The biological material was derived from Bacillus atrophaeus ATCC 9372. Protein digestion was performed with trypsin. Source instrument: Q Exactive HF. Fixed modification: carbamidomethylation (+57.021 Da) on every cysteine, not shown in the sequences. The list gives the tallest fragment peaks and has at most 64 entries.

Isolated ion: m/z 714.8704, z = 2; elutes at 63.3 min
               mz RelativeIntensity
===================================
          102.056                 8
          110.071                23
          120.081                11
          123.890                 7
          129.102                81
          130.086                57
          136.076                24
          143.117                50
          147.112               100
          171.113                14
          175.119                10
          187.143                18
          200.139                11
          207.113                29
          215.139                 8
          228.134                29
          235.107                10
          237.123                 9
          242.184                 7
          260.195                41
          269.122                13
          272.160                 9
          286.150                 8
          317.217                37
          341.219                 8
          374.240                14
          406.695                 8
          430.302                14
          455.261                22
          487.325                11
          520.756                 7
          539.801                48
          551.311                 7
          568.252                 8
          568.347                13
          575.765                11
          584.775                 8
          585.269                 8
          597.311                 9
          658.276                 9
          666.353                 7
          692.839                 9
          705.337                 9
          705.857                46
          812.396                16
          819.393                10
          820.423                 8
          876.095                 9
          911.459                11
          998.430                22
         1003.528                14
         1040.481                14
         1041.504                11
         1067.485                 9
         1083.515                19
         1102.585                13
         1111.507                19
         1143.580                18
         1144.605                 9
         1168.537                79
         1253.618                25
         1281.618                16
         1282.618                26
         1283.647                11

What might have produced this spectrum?
- ERPSLNDVEELK: 90%

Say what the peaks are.
y1 +K (147.112), y2 +L (260.195), y10 (1143.580), b2 +ER (286.150), b7 (812.396), b7^2 (406.695), b8 +V (911.459), b9 +E (1040.481), b9^2 (520.756), b10^2 +E (585.269), b11 +L (1282.618), y1-H2O (129.102), y1-NH3 (130.086), y2-H2O (242.184), b2-NH3 (269.122), a1 (102.056), parent-H2O^2 (705.857)
Probably mixed in: SFDGRGNYTLGIK, charge 2, m/z 714.37; its peaks: b2 (235.107), y3 (317.217), y4 (430.302), b9 (998.430), b10 (1111.507), b11 (1168.537), b12 (1281.618)